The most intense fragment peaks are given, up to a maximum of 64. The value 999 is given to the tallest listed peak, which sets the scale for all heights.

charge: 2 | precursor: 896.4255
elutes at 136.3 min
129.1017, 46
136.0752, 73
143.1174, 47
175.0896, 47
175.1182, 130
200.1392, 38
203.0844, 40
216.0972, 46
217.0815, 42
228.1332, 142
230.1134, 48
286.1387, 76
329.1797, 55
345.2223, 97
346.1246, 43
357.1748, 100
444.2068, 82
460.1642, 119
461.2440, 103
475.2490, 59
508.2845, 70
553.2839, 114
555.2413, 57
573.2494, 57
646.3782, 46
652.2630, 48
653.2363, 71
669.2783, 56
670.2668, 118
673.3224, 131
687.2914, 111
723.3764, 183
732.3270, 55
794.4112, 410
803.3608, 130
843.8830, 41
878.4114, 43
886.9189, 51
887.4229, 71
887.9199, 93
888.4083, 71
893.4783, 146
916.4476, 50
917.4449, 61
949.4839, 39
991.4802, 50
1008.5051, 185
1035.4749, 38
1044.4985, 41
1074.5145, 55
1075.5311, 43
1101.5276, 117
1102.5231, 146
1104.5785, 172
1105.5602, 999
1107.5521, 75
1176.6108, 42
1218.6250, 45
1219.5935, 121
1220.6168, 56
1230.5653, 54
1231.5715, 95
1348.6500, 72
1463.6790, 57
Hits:
#1 LNTDENPN(+0.98)VASQYGIR - secure
Monoisotopic mass: 1790.8435 Da | Precursor mass error: -3.9 ppm | Cleavages seen: 12 of 15 | Observed mass: 1790.836 Da
Interpreted peaks:
129.1017, 46 <unknown>
136.0752, 73 <imm(Y)>
143.1174, 47 <unknown>
175.0896, 47 <unknown>
175.1182, 130 <y1+>
200.1392, 38 <a2+>
203.0844, 40 <unknown>
216.0972, 46 <NT internal>
217.0815, 42 <TD internal>
228.1332, 142 <b2+>
230.1134, 48 <unknown>
286.1387, 76 <N(+0.98)VA internal>
329.1797, 55 <b3+>
345.2223, 97 <y3+>
346.1246, 43 <TDE internal>
357.1748, 100 <unknown>
444.2068, 82 <b4+>
460.1642, 119 <NTDE internal>
461.2440, 103 <unknown>
475.2490, 59 <unknown>
508.2845, 70 <y4+>
553.2839, 114 <y10++>
555.2413, 57 <b5-H2O+>
573.2494, 57 <b5+>
646.3782, 46 <unknown>
652.2630, 48 <unknown>
653.2363, 71 <unknown>
669.2783, 56 <b6-H2O+>
670.2668, 118 <b6-NH3+>
673.3224, 131 <unknown>
687.2914, 111 <b6+>
723.3764, 183 <y6+>
732.3270, 55 <unknown>
794.4112, 410 <y7+>
803.3608, 130 <unknown>
843.8830, 41 <unknown>
878.4114, 43 <unknown>
886.9189, 51 <unknown>
887.4229, 71 <p-H2O++>
887.9199, 93 <p-NH3++>
888.4083, 71 <unknown>
893.4783, 146 <y8+>
916.4476, 50 <unknown>
917.4449, 61 <unknown>
949.4839, 39 <unknown>
991.4802, 50 <y9-NH3+>
1008.5051, 185 <y9+>
1035.4749, 38 <unknown>
1044.4985, 41 <unknown>
1074.5145, 55 <unknown>
1075.5311, 43 <unknown>
1101.5276, 117 <unknown>
1102.5231, 146 <unknown>
1104.5785, 172 <unknown>
1105.5602, 999 <y10+>
1107.5521, 75 <unknown>
1176.6108, 42 <unknown>
1218.6250, 45 <unknown>
1219.5935, 121 <y11+>
1220.6168, 56 <unknown>
1230.5653, 54 <unknown>
1231.5715, 95 <unknown>
1348.6500, 72 <y12+>
1463.6790, 57 <y13+>

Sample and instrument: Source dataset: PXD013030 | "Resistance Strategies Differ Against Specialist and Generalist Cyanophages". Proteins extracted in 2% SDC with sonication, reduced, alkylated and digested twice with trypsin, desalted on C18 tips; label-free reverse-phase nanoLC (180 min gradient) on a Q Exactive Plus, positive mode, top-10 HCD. Recorded for this sample: organism: Synechococcus; treatment: cyanophage infection. The digestion used trypsin. The method of fragmentation was HCD.